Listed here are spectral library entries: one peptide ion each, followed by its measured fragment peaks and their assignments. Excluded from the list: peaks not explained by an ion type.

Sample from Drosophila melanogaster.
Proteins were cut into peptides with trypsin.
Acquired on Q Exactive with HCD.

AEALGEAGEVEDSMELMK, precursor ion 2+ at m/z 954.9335
1524.655 / 19 [y14+]
1467.634 / 6 [y13+]
1338.591 / 23 [y12+]
1267.555 / 31 [y11+]
1210.534 / 6 [y10+]
1081.491 / 19 [y9+]
982.421 / 19 [y8+]
853.378 / 12 [y7+]
738.351 / 17 [y6+]
651.320 / 7 [y5+]
642.312 / 3 [b7+]
571.273 / 7 [b6+]
553.264 / 4 [b6-H2O+]
520.280 / 10 [y4+]
463.148 / 4 [EDSM internal]
442.229 / 6 [b5+]
414.236 / 4 [a5+]
391.237 / 12 [y3+]
387.149 / 4 [EAGE internal]
385.209 / 5 [b4+]
374.173 / 3 [MEL internal]
371.192 / 11 [EALG internal]
357.214 / 8 [a4+]
348.122 / 4 [SME internal]
300.155 / 8 [LGE internal]
278.153 / 12 [y2+]
272.124 / 100 [b3+]
258.108 / 25 [GEA internal]
254.114 / 3 [b3-H2O+]
242.150 / 7 [ALG internal]
201.087 / 89 [b2+]
187.071 / 15 [GE internal]
185.128 / 8 [AL internal]
173.092 / 18 [a2+]
171.113 / 6 [LG internal]
157.133 / 12 [AL-CO internal]
147.113 / 11 [y1+]
130.086 / 7 [y1-NH3+]
129.102 / 7 [y1-H2O+]
129.066 / 4 [AG internal]
104.053 / 3 [imm(M)]
102.055 / 9 [imm(E)]
Posterior probability: 0.99

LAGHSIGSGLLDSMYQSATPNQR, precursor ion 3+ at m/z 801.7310
1339.666 / 10 [b14+]
1208.626 / 13 [b13+]
1190.614 / 13 [b13-H2O+]
1121.602 / 9 [b12+]
1064.512 / 37 [y9+]
901.449 / 46 [y8+]
893.485 / 40 [b10+]
884.426 / 18 [y16++]
883.438 / 10 [y8-H2O+]
865.495 / 6 [a10+]
780.401 / 19 [b9+]
773.390 / 86 [y7+]
762.389 / 7 [b9-H2O+]
755.383 / 8 [y7-H2O+]
686.358 / 45 [y6+]
615.322 / 45 [y5+]
604.818 / 12 [b13++]
595.812 / 12 [b13-H2O++]
579.327 / 13 [b6+]
561.307 / 18 [b12++]
514.273 / 100 [y4+]
497.246 / 16 [y4-NH3+]
466.241 / 10 [b5+]
448.232 / 8 [b5-H2O+]
447.245 / 6 [b10++]
442.223 / 8 [y8-H2O++]
379.209 / 7 [b4+]
303.177 / 7 [y2+]
292.129 / 20 [YQ internal]
229.117 / 17 [LD internal]
216.099 / 8 [QS internal]
212.103 / 8 [PN internal]
203.066 / 8 [DS internal]
202.082 / 9 [GSG internal]
201.123 / 23 [SI internal]
175.119 / 25 [y1+]
173.129 / 11 [SI-CO internal]
173.092 / 7 [AT internal]
155.082 / 10 [AT-H2O internal]
136.076 / 94 [imm(Y)]
110.072 / 26 [imm(H)]
104.053 / 21 [imm(M)]
101.071 / 17 [imm(Q)]
Posterior probability: 0.99

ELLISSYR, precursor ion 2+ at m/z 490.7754
738.415 / 51 [y6+]
625.330 / 61 [y5+]
512.246 / 100 [y4+]
495.221 / 6 [y4-NH3+]
494.234 / 5 [y4-H2O+]
425.214 / 14 [y3+]
356.220 / 5 [b3+]
321.156 / 10 [y2-NH3+]
243.134 / 38 [b2+]
227.175 / 8 [LL internal]
225.123 / 9 [b2-H2O+]
215.139 / 68 [a2+]
201.123 / 13 [IS internal]
199.180 / 23 [LL-CO internal]
183.114 / 4 [IS-H2O internal]
175.119 / 29 [y1+]
173.128 / 41 [IS-CO internal]
158.092 / 6 [y1-NH3+]
136.076 / 22 [imm(Y)]
112.087 / 3 [imm(R-NH3)]
102.055 / 10 [a1+]
Posterior probability: 0.99

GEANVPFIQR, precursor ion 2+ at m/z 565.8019
944.536 / 6 [y8+]
873.497 / 7 [y7+]
759.450 / 8 [y6+]
660.382 / 100 [y5+]
643.359 / 6 [y5-NH3+]
563.333 / 4 [y4+]
471.218 / 6 [b5+]
454.193 / 5 [b5-NH3+]
443.224 / 5 [a5+]
416.260 / 4 [y3+]
372.150 / 6 [b4+]
303.177 / 5 [y2+]
258.109 / 6 [b3+]
245.129 / 8 [PF internal]
187.071 / 25 [b2+]
186.087 / 15 [AN internal]
175.119 / 22 [y1+]
159.076 / 13 [a2+]
158.092 / 5 [y1-NH3+]
120.081 / 84 [imm(F)]
102.055 / 10 [imm(E)]
101.071 / 6 [imm(Q)]
Posterior probability: 0.99

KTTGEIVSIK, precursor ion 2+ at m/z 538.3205
947.540 / 24 [y9+]
846.495 / 22 [y8+]
816.431 / 5 [b8+]
745.449 / 9 [y7+]
559.378 / 5 [y5+]
529.314 / 5 [prec-H2O++]
446.300 / 8 [y4+]
347.228 / 21 [y3+]
260.196 / 5 [y2+]
230.150 / 7 [b2+]
212.138 / 6 [b2-H2O+]
147.113 / 46 [y1+]
130.086 / 24 [y1-NH3+]
129.102 / 100 [y1-H2O+]
102.055 / 10 [imm(E)]
101.108 / 8 [a1+]
Posterior probability: 0.99

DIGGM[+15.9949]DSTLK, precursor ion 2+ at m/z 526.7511
824.381 / 25 [y8+]
760.383 / 29 [y8-CH4SO+]
703.358 / 3 [y7-CH4SO+]
563.306 / 4 [y5+]
448.275 / 5 [y4+]
361.245 / 3 [y3+]
260.197 / 3 [y2+]
229.118 / 10 [b2+]
201.123 / 100 [a2+]
147.113 / 13 [y1+]
130.086 / 7 [y1-NH3+]
129.102 / 17 [y1-H2O+]
Posterior probability: 0.99